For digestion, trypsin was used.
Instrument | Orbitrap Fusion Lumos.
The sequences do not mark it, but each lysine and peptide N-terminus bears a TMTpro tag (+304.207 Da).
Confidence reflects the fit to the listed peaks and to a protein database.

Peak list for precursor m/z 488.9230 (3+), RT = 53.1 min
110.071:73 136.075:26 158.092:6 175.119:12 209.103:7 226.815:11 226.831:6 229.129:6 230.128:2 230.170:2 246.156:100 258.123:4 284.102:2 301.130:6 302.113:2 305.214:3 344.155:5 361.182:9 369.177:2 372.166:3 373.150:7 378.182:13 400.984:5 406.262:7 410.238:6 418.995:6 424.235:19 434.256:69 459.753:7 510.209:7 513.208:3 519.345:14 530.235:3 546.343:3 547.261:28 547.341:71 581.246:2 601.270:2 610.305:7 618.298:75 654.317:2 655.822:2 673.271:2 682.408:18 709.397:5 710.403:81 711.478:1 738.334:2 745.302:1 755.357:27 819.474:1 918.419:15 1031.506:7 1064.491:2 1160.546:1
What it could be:
- EIYHAWDAR [99%]
Modified residues: only the fixed ones; Chemical formula: C61[13C]7H98N16[15N]2O18; Mass error: -0.7 ppm; Share of listed intensity explained: 92%; Cleavages seen: 8 of 8; Residues whose order the peaks leave open: none
Labelled peaks: 110.07 H immonium | 136.08 Y immonium | 158.09 y_1-NH3+ | 175.12 y_1+ | 209.10 int(HA) | 229.13 y_2-NH3+ | 230.13 int(AW-CO) | 246.16 y_2+ | 258.12 int(AW) | 301.13 int(YH) | 302.11 int(WD) | 305.21 intact tag | 344.16 y_3-NH3+ | 361.18 y_3+ | 369.18 y_6-H2O++ | 372.17 int(YHA) | 373.15 int(AWD) | 378.18 y_6++ | 406.26 a_1+ | 424.24 b_4++ | 434.26 b_1+ | 459.75 b_5++ | 510.21 int(HAWD) | 519.35 a_2+ | 530.24 y_4-NH3+ | 547.26 y_4+ | 547.34 b_2+ | 601.27 y_5-NH3+ | 610.31 b_7++ | 618.30 y_5+ | 682.41 a_3+ | 710.40 b_3+ | 738.33 y_6-NH3+ | 755.36 y_6+ | 918.42 y_7+ | 1031.51 y_8+